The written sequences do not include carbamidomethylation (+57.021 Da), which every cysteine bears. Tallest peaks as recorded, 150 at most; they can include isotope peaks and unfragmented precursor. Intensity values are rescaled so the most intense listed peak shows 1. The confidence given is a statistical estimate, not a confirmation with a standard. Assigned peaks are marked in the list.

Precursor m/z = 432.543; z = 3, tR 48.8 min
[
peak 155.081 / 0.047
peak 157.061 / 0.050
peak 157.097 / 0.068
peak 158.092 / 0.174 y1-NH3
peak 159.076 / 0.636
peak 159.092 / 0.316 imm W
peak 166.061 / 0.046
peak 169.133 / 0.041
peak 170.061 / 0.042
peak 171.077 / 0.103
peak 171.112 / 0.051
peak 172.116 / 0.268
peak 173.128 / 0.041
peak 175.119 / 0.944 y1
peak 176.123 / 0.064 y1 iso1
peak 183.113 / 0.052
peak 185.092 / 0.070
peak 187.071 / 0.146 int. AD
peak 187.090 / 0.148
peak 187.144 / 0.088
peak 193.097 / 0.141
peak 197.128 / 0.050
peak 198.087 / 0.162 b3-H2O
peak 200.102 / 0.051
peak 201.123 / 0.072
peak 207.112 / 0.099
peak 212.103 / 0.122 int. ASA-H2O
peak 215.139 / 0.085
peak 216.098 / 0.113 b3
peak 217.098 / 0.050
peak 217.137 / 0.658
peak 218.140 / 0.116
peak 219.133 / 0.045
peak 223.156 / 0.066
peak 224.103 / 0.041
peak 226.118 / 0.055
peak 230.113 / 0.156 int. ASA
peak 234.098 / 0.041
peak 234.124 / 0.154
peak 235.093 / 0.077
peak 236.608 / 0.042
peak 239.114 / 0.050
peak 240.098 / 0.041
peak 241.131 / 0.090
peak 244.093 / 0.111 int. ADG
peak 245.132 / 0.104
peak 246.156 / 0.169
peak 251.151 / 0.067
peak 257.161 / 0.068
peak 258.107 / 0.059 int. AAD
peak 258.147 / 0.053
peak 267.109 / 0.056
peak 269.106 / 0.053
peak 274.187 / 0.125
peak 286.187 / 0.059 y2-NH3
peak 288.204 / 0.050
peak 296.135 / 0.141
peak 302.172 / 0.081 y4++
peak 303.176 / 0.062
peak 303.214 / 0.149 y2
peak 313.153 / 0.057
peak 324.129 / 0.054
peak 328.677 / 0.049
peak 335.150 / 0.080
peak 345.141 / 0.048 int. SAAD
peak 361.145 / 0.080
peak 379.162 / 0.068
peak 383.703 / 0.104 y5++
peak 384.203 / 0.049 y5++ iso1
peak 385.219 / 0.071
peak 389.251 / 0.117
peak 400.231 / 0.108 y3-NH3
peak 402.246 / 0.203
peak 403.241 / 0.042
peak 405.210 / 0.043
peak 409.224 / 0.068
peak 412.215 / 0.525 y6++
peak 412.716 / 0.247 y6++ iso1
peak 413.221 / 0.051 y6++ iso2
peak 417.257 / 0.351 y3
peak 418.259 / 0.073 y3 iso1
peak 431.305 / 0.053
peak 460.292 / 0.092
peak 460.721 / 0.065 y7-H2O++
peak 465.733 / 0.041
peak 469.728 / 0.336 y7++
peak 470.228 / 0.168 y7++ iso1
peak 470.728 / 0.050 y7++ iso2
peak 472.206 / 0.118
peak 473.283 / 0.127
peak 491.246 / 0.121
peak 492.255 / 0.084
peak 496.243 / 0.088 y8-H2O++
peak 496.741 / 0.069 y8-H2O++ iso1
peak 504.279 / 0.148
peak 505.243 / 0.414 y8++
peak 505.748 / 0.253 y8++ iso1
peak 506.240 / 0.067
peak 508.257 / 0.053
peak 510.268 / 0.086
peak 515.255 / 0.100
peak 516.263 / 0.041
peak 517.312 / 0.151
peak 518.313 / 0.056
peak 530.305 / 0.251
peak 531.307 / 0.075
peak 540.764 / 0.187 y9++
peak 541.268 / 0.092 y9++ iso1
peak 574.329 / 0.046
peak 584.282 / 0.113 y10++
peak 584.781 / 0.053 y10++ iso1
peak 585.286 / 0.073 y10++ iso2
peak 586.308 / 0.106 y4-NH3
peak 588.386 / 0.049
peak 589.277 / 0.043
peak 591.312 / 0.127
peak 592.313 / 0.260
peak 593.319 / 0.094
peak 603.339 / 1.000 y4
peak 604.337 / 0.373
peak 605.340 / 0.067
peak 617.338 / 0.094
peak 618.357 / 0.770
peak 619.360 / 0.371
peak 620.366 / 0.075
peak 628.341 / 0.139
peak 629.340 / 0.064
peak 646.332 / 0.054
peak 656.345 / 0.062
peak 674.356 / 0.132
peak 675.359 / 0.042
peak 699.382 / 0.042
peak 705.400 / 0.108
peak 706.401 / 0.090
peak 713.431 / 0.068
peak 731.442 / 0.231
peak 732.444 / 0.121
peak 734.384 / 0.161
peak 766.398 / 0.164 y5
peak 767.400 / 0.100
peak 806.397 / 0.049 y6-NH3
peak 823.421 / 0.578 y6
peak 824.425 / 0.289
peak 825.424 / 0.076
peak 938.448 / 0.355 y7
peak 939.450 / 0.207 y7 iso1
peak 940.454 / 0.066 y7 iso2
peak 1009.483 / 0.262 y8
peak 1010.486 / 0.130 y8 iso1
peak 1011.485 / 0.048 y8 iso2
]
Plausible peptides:
1) GASAADGYWNKR: secure, 99%
Mods: none; Elemental formula: C56H82N18O18; Theoretical neutral mass: 1294.6054 Da; Share of listed intensity explained: 44%; Bonds covered: 10 of 11; Source protein: Benzoate-coenzyme A ligase (badA-1, Q5LM67); Protein's organism: Ruegeria pomeroyi; Neutral mass: 1294.607 Da
Further peaks fit a co-eluting peptide: GTHITLGSGAQVR, 3+, precursor 432.91. Ions: b2 159.076, y2 274.187, b3 296.135, y3 402.246, y4 473.283, b5 510.268, y5 530.305, y6 617.338, y7 674.356, b8 767.400, b9 824.425

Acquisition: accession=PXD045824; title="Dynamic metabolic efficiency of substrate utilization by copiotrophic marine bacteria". Species listed for the study: Alteromonas macleodii and Ruegeria pomeroyi DSS-3. Sample conditions: strain: DSS-3; material: cells; medium: glucose + acetate. Peptides were generated by digestion with trypsin. Tandem mass spectra were obtained on Orbitrap Fusion.